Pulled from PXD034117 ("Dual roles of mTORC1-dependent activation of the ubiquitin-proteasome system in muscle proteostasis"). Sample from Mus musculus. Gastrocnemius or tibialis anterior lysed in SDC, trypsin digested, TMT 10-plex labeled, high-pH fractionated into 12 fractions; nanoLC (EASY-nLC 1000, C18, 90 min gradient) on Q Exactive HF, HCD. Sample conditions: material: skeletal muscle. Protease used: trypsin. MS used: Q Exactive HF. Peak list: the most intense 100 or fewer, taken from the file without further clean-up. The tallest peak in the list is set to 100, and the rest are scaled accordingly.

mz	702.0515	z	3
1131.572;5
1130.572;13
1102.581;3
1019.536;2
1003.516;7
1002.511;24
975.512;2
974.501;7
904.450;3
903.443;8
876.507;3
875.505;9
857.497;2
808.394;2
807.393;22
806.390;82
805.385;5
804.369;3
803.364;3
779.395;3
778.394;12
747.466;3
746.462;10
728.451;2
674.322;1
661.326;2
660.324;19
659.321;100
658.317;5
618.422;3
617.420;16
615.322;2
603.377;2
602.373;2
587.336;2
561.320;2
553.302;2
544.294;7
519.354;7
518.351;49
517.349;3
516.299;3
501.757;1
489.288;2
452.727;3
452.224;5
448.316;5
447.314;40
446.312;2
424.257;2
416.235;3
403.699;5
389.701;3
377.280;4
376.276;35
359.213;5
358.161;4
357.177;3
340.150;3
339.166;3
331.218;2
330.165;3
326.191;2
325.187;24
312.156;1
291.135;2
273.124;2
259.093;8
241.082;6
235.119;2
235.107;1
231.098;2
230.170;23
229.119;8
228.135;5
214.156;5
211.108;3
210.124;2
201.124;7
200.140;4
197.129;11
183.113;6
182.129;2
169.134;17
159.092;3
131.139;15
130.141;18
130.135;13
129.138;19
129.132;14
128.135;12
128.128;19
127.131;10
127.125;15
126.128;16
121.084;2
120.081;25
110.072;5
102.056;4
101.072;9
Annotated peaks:
* 101.072 = imm Q
* 102.056 = imm E
* 120.081 = imm F
* 121.084 = imm F 13C
* 126.128 = reporter
* 127.125 = reporter
* 127.131 = reporter
* 128.128 = reporter
* 128.135 = reporter
* 129.132 = reporter
* 129.138 = reporter
* 130.135 = reporter
* 130.141 = reporter
* 131.139 = reporter
* 169.134 = internal-PV-CO
* 197.129 = internal-PV
* 200.140 = internal-VQ-CO
* 201.124 = internal-VE-CO
* 211.108 = internal-VE-H2O
* 228.135 = internal-VQ
* 229.119 = internal-VE
* 230.170 = cleaved tag
* 231.098 = internal-EE-CO
* 241.082 = internal-EE-H2O
* 259.093 = internal-EE
* 325.187 = internal-PVQ
* 326.191 = internal-PVQ 13C
* 331.218 = a1
* 339.166 = internal-QVE-H2O
* 340.150 = internal-VEE-H2O
* 357.177 = internal-QVE
* 358.161 = internal-VEE
* 359.213 = b1
* 376.276 = y1
* 377.280 = y1 13C
* 416.235 = b2
* 424.257 = internal-PVQV
* 447.314 = y2
* 448.316 = y2 13C
* 516.299 = a3
* 518.351 = y3
* 519.354 = y3 13C
* 544.294 = b3
* 553.302 = internal-PVQVE
* 617.420 = y4
* 618.422 = y4 13C
* 659.321 = b4
* 660.324 = b4 13C
* 661.326 = b4 13C2
* 728.451 = y5-H2O
* 746.462 = y5
* 747.466 = y5 13C
* 778.394 = a5
* 779.395 = a5 13C
* 806.390 = b5
* 807.393 = b5 13C
* 808.394 = b5 13C2
* 857.497 = y6-H2O
* 875.505 = y6
* 876.507 = y6 13C
* 903.443 = b6
* 904.450 = b6 13C
* 1002.511 = b7
* 1003.516 = b7 13C
* 1102.581 = a8
* 1130.572 = b8
* 1131.572 = b8 13C
Best candidate: [TMT6plex]-EGQDFPVQVEEVAAK[TMT6plex]
Posterior probability: 0.99
Close rivals: n/a
Intensity explained: 90%
Backbone bonds with an ion: 14 of 14
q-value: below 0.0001